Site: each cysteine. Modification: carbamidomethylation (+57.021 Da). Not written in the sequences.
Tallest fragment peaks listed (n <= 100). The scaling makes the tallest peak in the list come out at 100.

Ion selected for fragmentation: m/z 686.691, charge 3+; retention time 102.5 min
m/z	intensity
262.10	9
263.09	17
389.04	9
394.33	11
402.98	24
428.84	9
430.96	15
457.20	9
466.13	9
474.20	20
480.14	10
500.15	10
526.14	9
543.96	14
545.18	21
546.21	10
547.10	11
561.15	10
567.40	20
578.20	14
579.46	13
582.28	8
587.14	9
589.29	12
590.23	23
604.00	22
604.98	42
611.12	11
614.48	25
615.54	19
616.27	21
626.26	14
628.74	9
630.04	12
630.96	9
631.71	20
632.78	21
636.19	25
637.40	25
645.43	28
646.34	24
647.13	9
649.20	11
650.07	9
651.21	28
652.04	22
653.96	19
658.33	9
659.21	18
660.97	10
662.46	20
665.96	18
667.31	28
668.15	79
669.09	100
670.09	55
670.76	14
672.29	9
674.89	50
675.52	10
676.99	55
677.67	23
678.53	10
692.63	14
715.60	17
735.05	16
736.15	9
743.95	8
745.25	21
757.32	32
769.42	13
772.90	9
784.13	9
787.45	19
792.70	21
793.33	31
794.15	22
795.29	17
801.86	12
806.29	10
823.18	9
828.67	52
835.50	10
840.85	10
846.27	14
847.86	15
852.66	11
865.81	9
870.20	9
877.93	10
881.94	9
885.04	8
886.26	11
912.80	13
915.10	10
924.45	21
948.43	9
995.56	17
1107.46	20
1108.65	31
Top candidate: MEESIPQMIVLLEAAVER (strong)
Monoisotopic mass: 2057.0537 Da | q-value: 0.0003 | Stretches of unproven order: M1-I5, P6-L11, L12-E13, E17-R18
Explained peaks: 474.20 is y4 | 545.18 is y5 | 787.45 is y7 | 735.05 is y13^2 | 590.23 is b5 | 757.32 is b13^2 | 793.33 is b14^2 | 828.67 is b15^2 | 877.93 is b16^2 | 546.21 is y5 13C

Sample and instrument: The protease used was trypsin. Fragmented by CID. Fragment tolerance: 0.5 m/z.